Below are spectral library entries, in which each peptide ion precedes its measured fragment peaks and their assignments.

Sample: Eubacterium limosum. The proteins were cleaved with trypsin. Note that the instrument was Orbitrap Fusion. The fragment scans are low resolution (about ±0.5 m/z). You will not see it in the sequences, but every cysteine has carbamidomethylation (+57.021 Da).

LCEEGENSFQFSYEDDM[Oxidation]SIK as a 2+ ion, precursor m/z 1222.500
853.3 <47%> <y7>, 1016.3 <20%> <y8>, 1032.1 <21%>, 1048.9 <21%>,
1050.0 <23%>, 1085.6 <25%>, 1103.5 <100%> <y9>, 1104.4 <80%> <y9 isotope>,
1133.0 <22%>, 1162.0 <27%>, 1166.2 <35%> <y19^2+>, 1169.6 <40%>,
1175.0 <32%>, 1177.2 <43%>, 1178.8 <20%>, 1182.6 <43%>,
1185.1 <32%>, 1191.4 <71%>, 1194.6 <32%> <b10>, 1201.8 <58%>,
1204.7 <45%>, 1205.4 <32%>, 1211.5 <21%>, 1250.4 <72%> <y10>,
1251.5 <67%> <y10 isotope>, 1314.2 <20%>, 1341.5 <26%> <b11>, 1361.5 <28%> <y11-NH3>,
1362.4 <23%> <y11-NH3 isotope>, 1378.5 <49%> <y11>, 1379.7 <20%> <y11 isotope>, 1380.5 <21%>,
1525.6 <33%> <y12>, 1526.6 <26%> <y12 isotope>, 1612.6 <27%> <y13>, 1613.6 <21%> <y13 isotope>,
1726.7 <25%> <y14>, 1727.7 <26%> <y14 isotope>, 1912.7 <22%> <y16>, 1913.8 <43%>
Confidence: almost certain, 99%

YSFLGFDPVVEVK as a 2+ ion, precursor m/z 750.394
324.2 <17%>, 380.1 <20%> <b3-H2O>, 398.0 <9%> <b3>, 483.2 <12%> <a4>,
511.2 <12%> <b4>, 522.3 <11%>, 540.3 <58%> <a5>, 541.3 <10%>,
625.4 <20%> <y11^2+>, 639.4 <58%>, 640.3 <15%>, 653.1 <9%>,
670.5 <18%> <y6>, 678.8 <11%>, 693.6 <15%>, 697.1 <9%>,
698.3 <49%>, 714.5 <12%>, 715.5 <27%>, 723.5 <10%>,
724.1 <18%>, 724.8 <8%>, 726.0 <8%>, 741.4 <25%> <parent-H2O^2+>,
785.4 <20%> <y7>, 860.5 <100%>, 861.6 <43%>, 862.5 <9%>,
932.4 <23%> <y8>, 959.6 <23%>, 960.5 <18%>, 989.5 <65%> <y9>,
990.5 <34%> <y9 isotope>, 1088.7 <14%>, 1102.5 <15%> <y10>, 1103.6 <9%> <y10 isotope>,
1125.5 <11%> <b10>, 1175.7 <23%>, 1176.6 <14%>, 1288.6 <9%>
Confidence: almost certain, 99%

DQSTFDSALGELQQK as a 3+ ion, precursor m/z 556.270
244.1 <7%> <b2>, 275.2 <9%> <y2>, 317.2 <12%>, 351.8 <14%> <y6^2+>,
386.2 <8%> <y3-NH3>, 403.2 <34%> <y3>, 404.4 <8%> <y3 isotope>, 408.4 <33%> <y7^2+>,
417.8 <18%> <b8-H2O^2+>, 426.8 <15%> <b8^2+>, 474.4 <15%> <b9-H2O^2+>, 482.3 <11%>,
483.3 <98%> <b9^2+>, 511.9 <25%> <b10^2+>, 516.3 <20%> <y4>, 521.5 <7%>,
544.6 <26%> <y10^2+>, 545.2 <10%>, 546.9 <20%>, 566.3 <10%>,
567.3 <10%> <b11-H2O^2+>, 576.5 <10%> <b11^2+>, 632.9 <39%> <b12^2+>, 645.4 <18%> <y5>,
685.4 <13%> <y6-NH3>, 696.8 <7%> <b13^2+>, 701.5 <9%>, 702.4 <100%> <y6>,
703.3 <45%> <y6 isotope>, 704.2 <8%>, 712.5 <35%> <y13^2+>, 752.3 <7%>,
761.0 <18%> <b14^2+>, 815.4 <9%> <y7>, 834.2 <13%>, 835.3 <7%>,
852.3 <50%> <b8>, 853.3 <19%> <b8 isotope>, 965.4 <10%> <b9>, 1151.4 <13%> <b11>
Confidence: almost certain, 99%

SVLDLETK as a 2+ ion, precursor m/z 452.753
159.1 <27%> <a2>, 160.0 <2%>, 187.1 <30%> <b2>, 188.1 <3%>,
201.1 <2%>, 229.1 <2%>, 248.1 <3%> <y2>, 255.0 <2%>,
300.2 <4%> <b3>, 359.8 <4%> <y6^2+>, 377.2 <1%>, 403.4 <3%>,
415.3 <2%>, 416.7 <7%>, 417.5 <6%>, 418.2 <2%>,
440.5 <2%>, 441.3 <1%>, 443.6 <5%>, 444.3 <2%>,
446.3 <3%>, 490.2 <3%> <y4>, 507.3 <1%>, 528.3 <1%>,
563.6 <6%>, 564.3 <2%>, 604.4 <5%>, 605.2 <12%> <y5>,
606.2 <4%> <y5 isotope>, 657.3 <2%> <b6>, 676.3 <1%>, 677.3 <2%>,
718.4 <100%> <y6>, 719.3 <40%> <y6 isotope>, 720.3 <2%>, 758.4 <1%> <b7>
Confidence: almost certain, 99%

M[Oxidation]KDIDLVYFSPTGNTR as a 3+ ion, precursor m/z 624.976
323.3 <21%> <y6^2+>, 331.3 <9%>, 366.9 <11%> <b6^2+ or y7^2+>, 416.4 <13%> <b7^2+>,
431.2 <13%>, 440.5 <22%> <y8^2+>, 497.9 <33%> <b8^2+>, 521.9 <26%> <y9^2+>,
552.3 <11%>, 571.7 <77%> <y10^2+ or b9^2+>, 572.7 <34%>, 574.4 <9%>,
589.4 <12%>, 597.8 <14%>, 598.7 <11%>, 603.1 <10%>,
606.0 <15%> <b10-H2O^2+>, 607.4 <17%>, 612.7 <51%>, 615.1 <100%> <b10^2+>,
616.2 <23%>, 616.9 <17%>, 618.9 <21%>, 619.6 <14%>,
645.4 <57%> <y6>, 646.3 <13%> <y6 isotope>, 669.8 <14%>, 676.7 <9%>,
697.7 <9%>, 708.3 <17%>, 713.8 <9%> <b12^2+>, 727.8 <10%>,
732.5 <39%> <y7 or b6>, 733.4 <14%>, 742.8 <10%> <b13^2+>, 831.6 <20%> <b7>,
879.6 <12%> <y8>, 993.7 <9%>, 994.6 <14%> <b8>, 1229.7 <9%>
Confidence: almost certain, 99%